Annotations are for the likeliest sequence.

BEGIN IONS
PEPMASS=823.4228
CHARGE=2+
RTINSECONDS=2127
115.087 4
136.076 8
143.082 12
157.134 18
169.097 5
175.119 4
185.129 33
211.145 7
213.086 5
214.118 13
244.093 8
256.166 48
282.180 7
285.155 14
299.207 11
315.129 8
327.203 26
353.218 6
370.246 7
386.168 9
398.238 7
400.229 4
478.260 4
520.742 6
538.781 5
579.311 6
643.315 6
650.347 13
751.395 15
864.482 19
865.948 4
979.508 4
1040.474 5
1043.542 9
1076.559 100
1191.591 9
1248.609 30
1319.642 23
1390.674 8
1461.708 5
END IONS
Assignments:
y10 1076.559
b3 256.166
b2 185.129
y12 1248.609
b4 327.203
y13 1319.642
y8 864.482
a2 157.134
y7 751.395
internal AAA 214.118
y6 650.347
internal AA 143.082
a4 299.207
y11 1191.591
internal AGD 244.093
internal AAGD 315.129
y14 1390.674
b5 398.238
a5 370.246
y5 579.311
y15 1461.708
y10^2 538.781
internal DP 213.086
y4 478.260
internal AA-28 115.087
y9 979.508
Shortlist:
#1 ALAAAGDPDLTATTTRT - 0.99
Mods: none | Chemical formula: C68H116N20O27 | Calculated monoisotopic mass: 1644.8319 Da | Matched intensity: 83% | Cleavages seen: 12 of 16 | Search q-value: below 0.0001 | Species: Frankia alni | Order not shown by the fragments: A1-L2, T14-T17

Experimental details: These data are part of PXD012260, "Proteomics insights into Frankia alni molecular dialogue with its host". The sample comes from Frankia alni ACN14a. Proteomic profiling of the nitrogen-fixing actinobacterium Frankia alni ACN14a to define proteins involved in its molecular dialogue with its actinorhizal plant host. Experimental condition: strain: ACN14a. Proteolytic enzyme: trypsin. Run on Q Exactive.